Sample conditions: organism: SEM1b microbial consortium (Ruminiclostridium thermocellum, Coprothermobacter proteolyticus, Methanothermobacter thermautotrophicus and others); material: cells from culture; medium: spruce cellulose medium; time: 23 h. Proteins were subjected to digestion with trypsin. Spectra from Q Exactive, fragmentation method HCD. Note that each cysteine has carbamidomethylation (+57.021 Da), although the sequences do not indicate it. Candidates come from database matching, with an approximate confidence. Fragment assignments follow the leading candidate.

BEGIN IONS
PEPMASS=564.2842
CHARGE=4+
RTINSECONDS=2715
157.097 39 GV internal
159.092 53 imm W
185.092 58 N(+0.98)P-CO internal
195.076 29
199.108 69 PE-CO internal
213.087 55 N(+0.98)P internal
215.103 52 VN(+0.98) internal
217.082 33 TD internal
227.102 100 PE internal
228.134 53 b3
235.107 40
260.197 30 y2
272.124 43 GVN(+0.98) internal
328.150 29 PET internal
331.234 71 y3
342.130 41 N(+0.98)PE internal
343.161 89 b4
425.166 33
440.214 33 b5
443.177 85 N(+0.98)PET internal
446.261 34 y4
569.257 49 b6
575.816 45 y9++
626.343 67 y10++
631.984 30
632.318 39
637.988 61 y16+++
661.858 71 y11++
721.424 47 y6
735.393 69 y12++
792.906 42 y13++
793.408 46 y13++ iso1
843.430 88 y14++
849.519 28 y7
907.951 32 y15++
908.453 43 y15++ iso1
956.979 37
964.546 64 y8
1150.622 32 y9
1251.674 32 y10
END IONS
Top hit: AGVN(+0.98)PETDFATWDKFKDALK
Reliability: good
Modified residues: deamidation on N4
Elemental formula: C103H152N24O33
Calculated mass: 2253.0954 Da
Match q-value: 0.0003
Source protein: Extracellular solute-binding protein family 1 (Cthe_1020, A3DE73)
Protein positions: 177-196
Protein's organism: Acetivibrio thermocellus
Precursor neutral mass: 2253.108 Da
Order not fixed by the main ion series: A1-V3, F15-K16, L19-K20